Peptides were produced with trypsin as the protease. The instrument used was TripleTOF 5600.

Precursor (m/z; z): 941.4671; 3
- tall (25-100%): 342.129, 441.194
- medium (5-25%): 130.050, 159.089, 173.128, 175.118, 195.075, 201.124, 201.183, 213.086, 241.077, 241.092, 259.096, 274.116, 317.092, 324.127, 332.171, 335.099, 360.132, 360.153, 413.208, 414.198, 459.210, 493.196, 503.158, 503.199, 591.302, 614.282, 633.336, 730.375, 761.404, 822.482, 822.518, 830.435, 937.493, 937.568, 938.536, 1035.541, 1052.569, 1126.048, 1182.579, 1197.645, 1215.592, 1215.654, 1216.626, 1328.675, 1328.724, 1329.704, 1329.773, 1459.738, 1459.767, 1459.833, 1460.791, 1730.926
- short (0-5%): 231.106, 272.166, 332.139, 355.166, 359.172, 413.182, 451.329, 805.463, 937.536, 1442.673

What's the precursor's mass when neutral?
Subtract 1.00728 from the m/z and multiply the result by 3: 2821.379 Da.

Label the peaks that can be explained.
130.050 is b1, 159.089 is immonium W, 173.128 is internal TV-28, 175.118 is y1, 201.124 is internal TV, 241.077 is b2-18, 259.096 is b2, 332.139 is a3, 342.129 is b3-18, 359.172 is internal WAT, 441.194 is b4-18, 459.210 is b4, 730.375 is y9^2, 822.518 is y4, 830.435 is y11^2, 937.536 is y5, 938.536 is y5 isotope, 1035.541 is y6-17, 1052.569 is y6, 1126.048 is y16^2, 1182.579 is y17^2, 1328.724 is y8, 1459.738 is y9, 1730.926 is y12

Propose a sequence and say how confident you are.
[Acetyl]-SETVIC[Carbamidomethyl]SSWATVMLYDDTNK[iTRAQ8plex]R
How sure: very high, 99%